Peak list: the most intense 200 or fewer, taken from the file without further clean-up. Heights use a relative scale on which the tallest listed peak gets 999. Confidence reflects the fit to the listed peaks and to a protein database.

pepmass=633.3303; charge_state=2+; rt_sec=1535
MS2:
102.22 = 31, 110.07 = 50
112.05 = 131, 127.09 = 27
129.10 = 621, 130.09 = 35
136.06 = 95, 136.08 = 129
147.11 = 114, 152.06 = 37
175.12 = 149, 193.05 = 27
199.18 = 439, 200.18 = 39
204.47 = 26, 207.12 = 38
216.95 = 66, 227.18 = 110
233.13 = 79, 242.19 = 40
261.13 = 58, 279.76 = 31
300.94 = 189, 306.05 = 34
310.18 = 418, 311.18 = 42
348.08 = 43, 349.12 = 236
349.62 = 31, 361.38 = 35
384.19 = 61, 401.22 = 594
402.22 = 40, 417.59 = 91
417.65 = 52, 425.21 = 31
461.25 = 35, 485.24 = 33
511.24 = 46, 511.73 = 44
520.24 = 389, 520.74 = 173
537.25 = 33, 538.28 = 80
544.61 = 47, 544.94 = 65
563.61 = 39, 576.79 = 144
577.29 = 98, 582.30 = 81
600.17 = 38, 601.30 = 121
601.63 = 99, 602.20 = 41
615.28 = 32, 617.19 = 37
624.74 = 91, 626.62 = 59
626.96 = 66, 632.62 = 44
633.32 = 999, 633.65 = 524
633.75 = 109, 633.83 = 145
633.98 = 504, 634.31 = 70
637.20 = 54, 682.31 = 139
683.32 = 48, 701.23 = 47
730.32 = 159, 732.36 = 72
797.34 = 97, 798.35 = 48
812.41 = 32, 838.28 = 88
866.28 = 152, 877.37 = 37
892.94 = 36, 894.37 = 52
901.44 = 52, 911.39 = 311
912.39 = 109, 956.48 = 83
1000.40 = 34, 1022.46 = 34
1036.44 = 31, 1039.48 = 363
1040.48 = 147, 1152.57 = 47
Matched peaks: {"147.11": "y1 +K", "310.18": "y2 +Y", "425.21": "y3 +D", "682.31": "y6 +GAE", "797.34": "y7 +D", "911.39": "y8 +N", "1039.48": "y9 +K", "520.24": "y9++", "1152.57": "y10 +I", "576.79": "y10++", "227.18": "b2 +II", "956.48": "b9", "129.10": "y1-H2O", "130.09": "y1-NH3", "894.37": "y8-NH3", "1022.46": "y9-NH3", "511.24": "y9-H2O++", "511.73": "y9-NH3++", "199.18": "a2", "136.08": "imm. Y", "200.18": "a2 13C", "311.18": "y2 13C", "520.74": "y9++ 13C", "577.29": "y10++ 13C", "683.32": "y6 13C", "798.35": "y7 13C", "912.39": "y8 13C", "1040.48": "y9 13C"}
Match: IIKNDGAEDYK
Match confidence: 0.99
Alternatives: none found
Calculated mass: 1264.6299 Da
Share of listed intensity explained: 40%
Cleavages seen: 8 of 10
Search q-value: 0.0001
Measured neutral mass: 1264.646 Da
Order not shown by the fragments: G6-E8

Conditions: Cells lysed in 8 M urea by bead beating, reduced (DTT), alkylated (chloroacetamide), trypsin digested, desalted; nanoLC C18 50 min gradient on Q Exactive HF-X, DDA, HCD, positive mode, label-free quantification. Conditions of this sample: material: bacterial cells; medium: meat simulation medium; time: exponential growth phase. Peptides were generated by digestion with trypsin. Instrument = Q Exactive HF-X; fragmentation = HCD.